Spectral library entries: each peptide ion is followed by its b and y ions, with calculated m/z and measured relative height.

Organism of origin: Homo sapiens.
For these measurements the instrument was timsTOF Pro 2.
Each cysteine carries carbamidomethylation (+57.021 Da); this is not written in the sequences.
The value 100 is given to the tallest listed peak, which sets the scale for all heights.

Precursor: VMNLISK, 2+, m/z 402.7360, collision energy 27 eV
234.145 67 y2
345.159 98 b3
347.229 85 y3
460.313 19 y4
571.327 50 b5
574.356 100 y5
705.396 54 y6

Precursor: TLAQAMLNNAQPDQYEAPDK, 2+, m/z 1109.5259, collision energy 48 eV
359.193 52 y3
414.235 83 b4
430.230 93 y4
485.272 100 b5
559.272 95 y5
616.312 91 b6
722.336 68 y6
729.396 48 b7
843.439 29 b8
850.394 29 y7
957.482 79 b9
1028.519 48 b10
1062.474 95 y9
1156.578 35 b11
1190.532 46 y10
1261.570 29 y11
1375.612 54 y12
1489.655 36 y13
1602.740 9 y14

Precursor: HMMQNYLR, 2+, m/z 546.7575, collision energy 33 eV
269.107 32 b2
400.147 49 b3
451.266 20 y3
528.206 16 b4
565.309 26 y4
642.249 16 b5
693.368 35 y5
824.408 100 y6
918.396 19 b7
955.449 37 y7

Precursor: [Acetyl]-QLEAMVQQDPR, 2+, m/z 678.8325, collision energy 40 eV
284.160 39 b2
413.203 100 b3
484.240 41 b4
873.425 65 y7
944.462 24 y8
1073.504 14 y9
1186.589 18 y10

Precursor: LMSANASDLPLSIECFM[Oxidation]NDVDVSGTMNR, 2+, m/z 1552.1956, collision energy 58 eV
420.202 65 y3
517.244 94 b5
521.250 41 y4
578.271 12 y5
588.281 94 b6
665.304 79 y6
764.372 85 y7
790.340 73 b8
879.399 74 y8
903.424 100 b9
1093.494 32 y10
1113.561 69 b11
1313.677 92 b13
1354.573 88 y12

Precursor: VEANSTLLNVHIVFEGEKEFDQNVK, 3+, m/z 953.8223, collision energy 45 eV
229.118 79 b2
300.155 40 b3
360.224 65 y3
414.198 56 b4
488.283 80 y4
501.230 54 b5
504.261 66 y8^2
597.293 57 y10^2
602.278 34 b6
603.310 70 y5
715.362 54 b7
735.349 50 y12^2
750.378 35 y6
784.883 75 y13^2
828.446 54 b8
841.425 55 y14^2
879.421 66 y7
909.955 53 y15^2
942.489 44 b9
959.489 80 y16^2
1007.516 75 y8
1016.510 80 y17^2
1041.557 34 b10
1073.052 100 y18^2
1129.594 45 y19^2
1136.558 40 y9
1180.118 60 y20^2
1186.592 47 b21^2
1193.580 42 y10
1223.634 62 y21^2
1280.656 22 y22^2
1307.643 32 b23^2
1316.174 50 y23^2
1322.622 65 y11
1357.177 67 b24^2
1380.696 50 y24^2
1568.759 36 y13

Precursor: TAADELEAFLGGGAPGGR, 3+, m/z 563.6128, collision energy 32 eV
359.156 56 b4
571.295 100 y7
628.316 90 y8
723.355 94 y15^2
730.325 85 b7
801.362 57 b8
948.431 65 b9
1088.548 41 y12

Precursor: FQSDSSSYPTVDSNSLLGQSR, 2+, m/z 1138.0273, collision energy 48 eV
262.151 79 y2
363.166 63 b3
390.210 100 y3
447.231 57 y4
478.193 54 b4
560.315 46 y5
565.225 79 b5
652.257 68 b6
739.289 55 b7
760.431 39 y7
874.474 41 y8
902.353 54 b8
961.506 92 y9
999.405 46 b9
1076.533 38 y10
1100.453 45 b10
1175.601 76 y11
1199.521 40 b11
1314.548 38 b12
1373.702 14 y13
1515.623 60 b14
1536.765 52 y14

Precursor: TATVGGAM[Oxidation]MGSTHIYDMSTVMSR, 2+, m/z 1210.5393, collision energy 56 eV
373.208 57 b4
593.308 100 y5
811.380 20 y7
1202.554 89 y10
1331.608 72 b14
1527.693 57 y13